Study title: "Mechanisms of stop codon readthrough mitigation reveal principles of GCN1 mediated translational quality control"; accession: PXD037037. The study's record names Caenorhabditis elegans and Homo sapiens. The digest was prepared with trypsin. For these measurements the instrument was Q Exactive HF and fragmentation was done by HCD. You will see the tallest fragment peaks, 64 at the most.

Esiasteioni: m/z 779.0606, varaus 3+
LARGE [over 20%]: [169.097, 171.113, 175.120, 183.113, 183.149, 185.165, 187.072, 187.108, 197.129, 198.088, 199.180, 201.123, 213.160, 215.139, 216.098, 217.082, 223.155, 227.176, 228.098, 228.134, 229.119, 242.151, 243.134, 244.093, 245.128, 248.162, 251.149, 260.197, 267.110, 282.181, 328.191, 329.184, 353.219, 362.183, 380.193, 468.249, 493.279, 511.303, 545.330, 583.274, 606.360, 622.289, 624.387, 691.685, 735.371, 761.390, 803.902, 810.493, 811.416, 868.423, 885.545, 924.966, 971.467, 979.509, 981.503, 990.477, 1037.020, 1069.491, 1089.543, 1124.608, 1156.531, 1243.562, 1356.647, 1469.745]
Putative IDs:
  ASSQLLEHLISSEEFREMTK (99%)
Modifications: none
Formula: C100H163N27O35S
Monoisotopic mass: 2334.1526 Da
Error: +3.2 ppm
Explained intensity: 35%
Backbone bonds with an ion: 11 of 19
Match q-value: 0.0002
Protein match: Protein phosphatase ppm-1.A (ppm-1.A, Q19775)
Position in protein: 156-175
Species: Caenorhabditis elegans
Residues whose order the peaks leave open: A1-Q4, F15-M18, T19-K20
Fragment matches:
b3-H2O: 228.098
y2: 248.162
int. SQL: 329.184
int. LEH-H2O: 362.183
int. LEH: 380.193
int. LLEH: 493.279
y10++: 622.289
y12++: 735.371
y13++: 803.902
y6: 811.416
y14++: 868.423
y15++: 924.966
b9: 979.509
y16++: 981.503
y17-NH3++: 1037.020
y8: 1069.491
y9: 1156.531
y10: 1243.562
y11: 1356.647
y12: 1469.745